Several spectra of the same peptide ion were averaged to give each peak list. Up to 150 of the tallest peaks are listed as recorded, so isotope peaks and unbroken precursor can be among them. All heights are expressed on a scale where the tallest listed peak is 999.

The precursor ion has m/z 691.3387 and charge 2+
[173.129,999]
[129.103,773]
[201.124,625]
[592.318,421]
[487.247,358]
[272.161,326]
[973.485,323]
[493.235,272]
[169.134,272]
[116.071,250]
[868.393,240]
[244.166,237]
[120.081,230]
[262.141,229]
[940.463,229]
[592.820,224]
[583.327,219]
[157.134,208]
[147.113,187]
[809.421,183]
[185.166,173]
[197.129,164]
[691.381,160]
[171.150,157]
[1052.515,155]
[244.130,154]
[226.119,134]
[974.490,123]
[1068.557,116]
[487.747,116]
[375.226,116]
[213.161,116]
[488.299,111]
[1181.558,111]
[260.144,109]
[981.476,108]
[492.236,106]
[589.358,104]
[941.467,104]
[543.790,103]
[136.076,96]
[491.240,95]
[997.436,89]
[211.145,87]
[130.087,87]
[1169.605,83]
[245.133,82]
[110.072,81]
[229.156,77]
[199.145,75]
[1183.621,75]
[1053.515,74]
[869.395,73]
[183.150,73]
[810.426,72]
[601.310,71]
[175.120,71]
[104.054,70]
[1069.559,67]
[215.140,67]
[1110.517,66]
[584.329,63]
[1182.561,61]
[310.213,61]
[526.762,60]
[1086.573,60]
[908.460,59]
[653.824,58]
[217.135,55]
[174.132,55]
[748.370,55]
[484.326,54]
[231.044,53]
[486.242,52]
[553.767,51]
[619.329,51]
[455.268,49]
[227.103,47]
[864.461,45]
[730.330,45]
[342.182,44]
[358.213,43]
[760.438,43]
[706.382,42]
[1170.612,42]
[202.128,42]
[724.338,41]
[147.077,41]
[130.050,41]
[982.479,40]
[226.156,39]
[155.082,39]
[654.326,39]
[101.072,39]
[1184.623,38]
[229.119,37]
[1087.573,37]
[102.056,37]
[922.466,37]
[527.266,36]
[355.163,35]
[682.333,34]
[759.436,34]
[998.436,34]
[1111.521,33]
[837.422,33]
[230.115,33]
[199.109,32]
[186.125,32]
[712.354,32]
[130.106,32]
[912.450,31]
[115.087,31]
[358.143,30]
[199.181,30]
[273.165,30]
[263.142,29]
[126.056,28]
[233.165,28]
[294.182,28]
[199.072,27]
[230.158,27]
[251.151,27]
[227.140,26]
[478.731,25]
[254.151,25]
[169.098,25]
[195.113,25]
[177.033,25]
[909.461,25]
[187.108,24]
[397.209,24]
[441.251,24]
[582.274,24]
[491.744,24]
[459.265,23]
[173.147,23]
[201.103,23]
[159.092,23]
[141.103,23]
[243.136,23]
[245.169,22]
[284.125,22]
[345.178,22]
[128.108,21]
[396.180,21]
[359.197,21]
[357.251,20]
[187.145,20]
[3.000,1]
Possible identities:
* SLAIC[+305.0682]TLLDK (99%)
Mods: glutathionylation on C5; Elemental formula: C57H100N14O21S2; Share of listed intensity explained: 32%; Bond coverage: 7 of 9; Protein match: Hypoxanthine phosphoribosyltransferase (hpt, P0A9M2)
What each peak is: 147.113 is y1 +K; 262.141 is y2 +D; 375.226 is y3 +L; 589.358 is y5 +TL; 997.436 is y6 +C[+305.0682]; 1110.517 is y7 +I; 1181.558 is y8 +A; 201.124 is b2 +SL; 272.161 is b3 +A; 129.103 is y1-H2O; 130.087 is y1-NH3; 244.130 is y2-H2O; 582.274 is y8-H2O^2+; 254.151 is b3-H2O; 173.129 is a2; 244.166 is a3; 682.333 is p-H2O^2+; 130.106 is y1-H2O 13C; 174.132 is a2 13C; 202.128 is b2 13C; 245.169 is a3 13C; 263.142 is y2 13C; 273.165 is b3 13C; 998.436 is y6 13C; 1111.521 is y7 13C; 1182.561 is y8 13C

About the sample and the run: Derived from Escherichia coli. Precursor fragmentation: HCD.